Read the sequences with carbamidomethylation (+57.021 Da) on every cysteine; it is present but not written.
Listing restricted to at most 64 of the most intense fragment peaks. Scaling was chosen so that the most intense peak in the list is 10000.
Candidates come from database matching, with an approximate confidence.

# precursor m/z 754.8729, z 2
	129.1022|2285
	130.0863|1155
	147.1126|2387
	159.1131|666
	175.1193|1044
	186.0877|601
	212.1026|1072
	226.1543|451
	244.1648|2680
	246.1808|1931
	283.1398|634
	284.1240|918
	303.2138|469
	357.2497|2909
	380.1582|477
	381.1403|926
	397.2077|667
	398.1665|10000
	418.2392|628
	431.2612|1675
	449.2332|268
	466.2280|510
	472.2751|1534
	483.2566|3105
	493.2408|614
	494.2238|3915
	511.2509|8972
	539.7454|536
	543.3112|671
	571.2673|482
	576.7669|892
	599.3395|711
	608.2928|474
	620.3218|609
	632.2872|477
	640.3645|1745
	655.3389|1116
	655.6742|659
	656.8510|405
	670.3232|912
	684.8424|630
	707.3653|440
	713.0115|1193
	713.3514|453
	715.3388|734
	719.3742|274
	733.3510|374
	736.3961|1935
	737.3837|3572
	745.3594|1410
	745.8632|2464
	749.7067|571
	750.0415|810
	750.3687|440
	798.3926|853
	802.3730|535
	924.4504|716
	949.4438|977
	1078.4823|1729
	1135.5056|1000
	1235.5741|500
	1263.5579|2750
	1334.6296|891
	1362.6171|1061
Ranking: {"ATQREESFEGQVK": "secure"}
Formula: C63H101N19O24
Error: +3.0 ppm
Intensity explained: 28%
Backbone bonds with an ion: 7 of 12
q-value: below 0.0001
Residues whose order the peaks leave open: A1-E6
Marked peaks: 1263.5579: b11+, 745.8632: p-H2O++, 147.1126: y1+, 129.1022: y1-H2O+, 246.1808: y2+, 1078.4823: b9+, 431.2612: y4+, 130.0863: y1-NH3+, 1362.6171: b12+, 1135.5056: b10+, 949.4438: b8+, 284.1240: b3-NH3+, 1334.6296: a12+, 715.3388: b6+, 283.1398: b3-H2O+, 539.7454: b9++, 802.3730: b7+, 1235.5741: a11+, 632.2872: b11++, 707.3653: y6+

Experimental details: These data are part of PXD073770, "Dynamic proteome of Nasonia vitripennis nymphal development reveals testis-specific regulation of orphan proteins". The biological source of the sample is Nasonia vitripennis. Digestion was done with trypsin. Instrument: Q Exactive HF.